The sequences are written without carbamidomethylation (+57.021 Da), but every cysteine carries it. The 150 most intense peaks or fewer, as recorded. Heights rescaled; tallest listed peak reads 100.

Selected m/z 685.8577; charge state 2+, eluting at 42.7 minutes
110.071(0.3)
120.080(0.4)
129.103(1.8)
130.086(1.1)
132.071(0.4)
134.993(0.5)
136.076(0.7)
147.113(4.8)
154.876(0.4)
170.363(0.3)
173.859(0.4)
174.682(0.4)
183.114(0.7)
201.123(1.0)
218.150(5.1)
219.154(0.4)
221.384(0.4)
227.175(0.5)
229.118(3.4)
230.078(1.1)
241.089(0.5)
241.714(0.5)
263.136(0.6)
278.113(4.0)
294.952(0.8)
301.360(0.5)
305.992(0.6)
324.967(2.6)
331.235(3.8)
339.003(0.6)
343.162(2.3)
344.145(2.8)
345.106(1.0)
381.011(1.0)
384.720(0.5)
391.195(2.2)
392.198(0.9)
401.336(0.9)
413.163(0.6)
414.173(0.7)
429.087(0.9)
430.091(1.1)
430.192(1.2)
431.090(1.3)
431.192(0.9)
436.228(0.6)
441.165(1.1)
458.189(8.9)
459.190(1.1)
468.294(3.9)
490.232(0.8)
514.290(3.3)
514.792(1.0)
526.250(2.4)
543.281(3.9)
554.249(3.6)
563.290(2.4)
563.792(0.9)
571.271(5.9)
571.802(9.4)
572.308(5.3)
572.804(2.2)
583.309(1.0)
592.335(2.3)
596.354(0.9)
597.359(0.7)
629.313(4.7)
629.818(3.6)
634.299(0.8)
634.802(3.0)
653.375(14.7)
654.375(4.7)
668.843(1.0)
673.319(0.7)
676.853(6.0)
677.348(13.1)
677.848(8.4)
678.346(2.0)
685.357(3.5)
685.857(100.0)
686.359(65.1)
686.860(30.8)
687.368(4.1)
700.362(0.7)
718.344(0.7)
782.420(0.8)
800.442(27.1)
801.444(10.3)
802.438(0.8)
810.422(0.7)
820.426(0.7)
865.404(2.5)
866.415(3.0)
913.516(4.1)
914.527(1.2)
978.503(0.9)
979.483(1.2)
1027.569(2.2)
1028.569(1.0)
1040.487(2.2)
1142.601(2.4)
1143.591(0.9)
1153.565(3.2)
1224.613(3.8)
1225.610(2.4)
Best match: LDDNLFGQHLAK
Probability: 0.99
Other possibilities: none in contention
Modified residues: none
Molecular formula: C61H95N17O19
Mass error: +1.3 ppm
Protein: Torsin-1A (TOR1A, O14656)
Measured neutral mass: 1369.701 Da
Matched peaks:
p++ 685.857
p++ 13C 686.359
p++ 13C2 686.860
y7+ 800.442
y6+ 653.375
p-NH3++ 677.348
y7+ 13C 801.444
y10++ 571.802
b4+ 458.189
p-NH3++ 13C 677.848
p-H2O++ 676.853
b5+ 571.271
y10++ 13C 572.308
y2+ 218.150
y1+ 147.113
y11++ 629.313
y6+ 13C 654.375
y8+ 913.516
a5+ 543.281
y4+ 468.294
y3+ 331.235
b11+ 1224.613
b5-NH3+ 554.249
y11++ 13C 629.818
b2+ 229.118
y9++ 514.290
b10+ 1153.565
b3+ 344.145
y10+ 1142.601
y10-NH3++ 563.290
b11+ 13C 1225.610
int DNL 343.162
b9+ 1040.487
y9+ 1027.569
p-NH3++ 13C2 678.346
y1-H2O+ 129.103
a4+ 430.192
y8+ 13C 914.527
int DN 230.078
b4+ 13C 459.190
b4-NH3+ 441.165
y1-NH3+ 130.086
y9+ 13C 1028.569
y9++ 13C 514.792
a2+ 201.123
int DDN 345.106
y5+ 596.354
y10-NH3++ 13C 563.792
int DNLF 490.232
b6+ 718.344
y5+ 13C 597.359
int GQHL 436.228
y2+ 13C 219.154
imm(F) 120.080
imm(H) 110.071

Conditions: Taxon: Homo sapiens. MS/MS fragmentation: HCD.